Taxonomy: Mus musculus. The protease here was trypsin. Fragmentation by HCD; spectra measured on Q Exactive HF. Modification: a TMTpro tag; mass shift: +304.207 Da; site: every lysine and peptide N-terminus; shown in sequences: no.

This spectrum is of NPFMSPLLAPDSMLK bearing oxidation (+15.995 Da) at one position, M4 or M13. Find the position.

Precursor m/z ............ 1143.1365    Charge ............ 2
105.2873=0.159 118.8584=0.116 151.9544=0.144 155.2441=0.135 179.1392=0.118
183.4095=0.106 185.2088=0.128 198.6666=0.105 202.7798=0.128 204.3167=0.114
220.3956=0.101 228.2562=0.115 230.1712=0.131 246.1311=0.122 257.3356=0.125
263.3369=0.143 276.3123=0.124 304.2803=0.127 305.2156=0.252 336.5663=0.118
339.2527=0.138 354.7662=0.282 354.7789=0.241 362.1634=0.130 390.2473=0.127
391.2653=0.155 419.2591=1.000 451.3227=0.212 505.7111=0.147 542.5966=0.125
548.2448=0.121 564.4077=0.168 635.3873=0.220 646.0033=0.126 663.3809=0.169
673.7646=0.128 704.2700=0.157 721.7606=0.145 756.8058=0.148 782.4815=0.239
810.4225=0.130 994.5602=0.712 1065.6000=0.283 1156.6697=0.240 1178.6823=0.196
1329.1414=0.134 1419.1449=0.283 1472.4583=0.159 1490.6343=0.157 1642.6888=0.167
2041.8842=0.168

Assigned site M4: NPFM[+15.9949]SPLLAPDSMLK. For y4 at 782.4815, y6 at 994.5602 and y7 at 1065.6000, M4 gives a match and placement on M13 gives none.

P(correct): 99%
Interpreted peaks: 419.26 = b1; 994.56 = y6; 1065.60 = y7; 305.22 = tag ion; 1156.67 = b8-CH4SO; 782.48 = y4; 635.39 = a3; 451.32 = y1; 1178.68 = y8; 663.38 = b3; 564.41 = y2; 391.27 = a1; 810.42 = b4